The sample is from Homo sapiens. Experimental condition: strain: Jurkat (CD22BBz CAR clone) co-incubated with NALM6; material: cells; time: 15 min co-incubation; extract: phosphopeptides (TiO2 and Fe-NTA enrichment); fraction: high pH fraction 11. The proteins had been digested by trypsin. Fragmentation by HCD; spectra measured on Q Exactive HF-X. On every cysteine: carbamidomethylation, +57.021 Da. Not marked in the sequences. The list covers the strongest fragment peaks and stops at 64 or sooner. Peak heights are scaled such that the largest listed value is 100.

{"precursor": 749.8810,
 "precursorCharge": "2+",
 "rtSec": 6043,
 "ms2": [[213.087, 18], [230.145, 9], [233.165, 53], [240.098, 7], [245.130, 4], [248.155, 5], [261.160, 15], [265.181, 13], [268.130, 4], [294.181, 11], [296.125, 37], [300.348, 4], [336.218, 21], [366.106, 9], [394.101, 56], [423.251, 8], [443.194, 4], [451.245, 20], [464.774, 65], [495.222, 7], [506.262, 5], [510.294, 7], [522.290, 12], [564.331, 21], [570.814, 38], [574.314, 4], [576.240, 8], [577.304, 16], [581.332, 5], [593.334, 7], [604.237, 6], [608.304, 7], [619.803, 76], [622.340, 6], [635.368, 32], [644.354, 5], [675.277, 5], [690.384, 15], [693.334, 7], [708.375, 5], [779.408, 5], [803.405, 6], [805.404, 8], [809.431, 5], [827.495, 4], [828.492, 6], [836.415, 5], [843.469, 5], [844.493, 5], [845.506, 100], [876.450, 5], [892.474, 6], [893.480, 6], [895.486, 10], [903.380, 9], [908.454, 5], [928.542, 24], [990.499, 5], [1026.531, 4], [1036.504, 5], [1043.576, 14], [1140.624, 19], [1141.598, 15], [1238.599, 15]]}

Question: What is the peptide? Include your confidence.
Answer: LFPDT[Phospho]PLALDANK[Label:2H(4)] (very strong, 99%)

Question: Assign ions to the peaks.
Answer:
845.506	y8
619.803	y11^2
464.774	y9-H3PO4^2
394.101	internal-PDT[Phospho]
233.165	a2
570.814	y11-H3PO4^2
635.368	y6
928.542	y9-H3PO4
336.218	y3
564.331	y5
451.245	y4
1140.624	y11-H3PO4
213.087	internal-PD
1238.599	y11
261.160	b2
1043.576	y10-H3PO4
265.181	y2
522.290	y10-H3PO4^2
693.334	y12^2
510.294	internal-PLALD
604.237	internal-PDT[Phospho]PL
581.332	internal-PLALDA
675.277	internal-PDT[Phospho]PLA
248.155	y2-NH3
644.354	y12-H3PO4^2
827.495	y8-H2O
245.130	internal-FP

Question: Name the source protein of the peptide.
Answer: Interleukin enhancer-binding factor 3 (ILF3, Q12906), residues 588 to 600.